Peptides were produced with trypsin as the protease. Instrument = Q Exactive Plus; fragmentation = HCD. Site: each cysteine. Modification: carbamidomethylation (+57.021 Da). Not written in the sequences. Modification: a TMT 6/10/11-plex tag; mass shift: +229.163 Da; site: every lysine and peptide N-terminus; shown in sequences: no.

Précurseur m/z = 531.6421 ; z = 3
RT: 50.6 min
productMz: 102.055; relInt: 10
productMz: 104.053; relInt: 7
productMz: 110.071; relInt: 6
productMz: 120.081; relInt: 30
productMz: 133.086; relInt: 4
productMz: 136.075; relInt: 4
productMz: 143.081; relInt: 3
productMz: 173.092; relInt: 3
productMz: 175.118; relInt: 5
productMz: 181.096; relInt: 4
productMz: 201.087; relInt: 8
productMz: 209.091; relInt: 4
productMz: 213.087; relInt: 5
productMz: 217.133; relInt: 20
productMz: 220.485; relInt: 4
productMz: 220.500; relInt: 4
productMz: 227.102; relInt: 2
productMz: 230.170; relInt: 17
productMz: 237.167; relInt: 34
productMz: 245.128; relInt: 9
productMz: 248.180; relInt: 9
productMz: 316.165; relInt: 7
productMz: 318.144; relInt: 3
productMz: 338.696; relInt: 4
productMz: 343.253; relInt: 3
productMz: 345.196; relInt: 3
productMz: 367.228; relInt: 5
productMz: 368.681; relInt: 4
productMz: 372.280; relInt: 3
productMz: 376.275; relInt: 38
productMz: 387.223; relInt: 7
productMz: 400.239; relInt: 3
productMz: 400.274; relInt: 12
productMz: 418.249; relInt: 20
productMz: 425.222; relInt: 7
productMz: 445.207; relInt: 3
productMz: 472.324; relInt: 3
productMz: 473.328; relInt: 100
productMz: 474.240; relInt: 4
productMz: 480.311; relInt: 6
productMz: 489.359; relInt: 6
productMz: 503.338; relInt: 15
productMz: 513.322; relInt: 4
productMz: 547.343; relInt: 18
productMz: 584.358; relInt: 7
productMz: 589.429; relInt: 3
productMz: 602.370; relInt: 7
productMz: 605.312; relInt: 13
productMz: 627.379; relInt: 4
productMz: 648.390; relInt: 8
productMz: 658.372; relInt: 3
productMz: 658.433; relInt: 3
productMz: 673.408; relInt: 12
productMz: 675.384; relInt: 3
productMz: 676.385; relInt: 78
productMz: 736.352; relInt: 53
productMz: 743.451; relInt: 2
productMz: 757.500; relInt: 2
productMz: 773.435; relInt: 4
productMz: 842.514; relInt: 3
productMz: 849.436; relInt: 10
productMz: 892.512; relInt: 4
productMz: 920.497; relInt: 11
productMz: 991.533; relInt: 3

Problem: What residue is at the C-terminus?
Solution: Lysine, i.e. K.

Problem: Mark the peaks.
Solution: 376.275 y(1) +K, 473.328 y(2) +P, 237.167 y(2)^2, 602.370 y(3) +E, 673.408 y(4) +A, 400.274 b(2) +GL, 547.343 b(3) +F, 676.385 b(4) +E, 773.435 b(5) +P, 584.358 y(3)-H2O, 658.372 b(4)-H2O, 372.280 a(2), 648.390 a(4), 173.092 int AE-CO, 201.087 int AE, 209.091 int EP-H2O, 217.133 int PF-CO, 227.102 int EP, 245.128 int PF, 316.165 int PFA, 445.207 int EPFA, 102.055 imm. E, 120.081 imm. F, 230.170 tag ion

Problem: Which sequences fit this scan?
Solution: GLFEPFAEPK - 99%

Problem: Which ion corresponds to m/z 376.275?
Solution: m/z 376.275, ion y(1), the last residue (K), charge 1+.

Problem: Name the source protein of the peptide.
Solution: ABC transporter substrate-binding protein (DQK91_19555, A0A6P1ZEQ2), residues 118 to 127.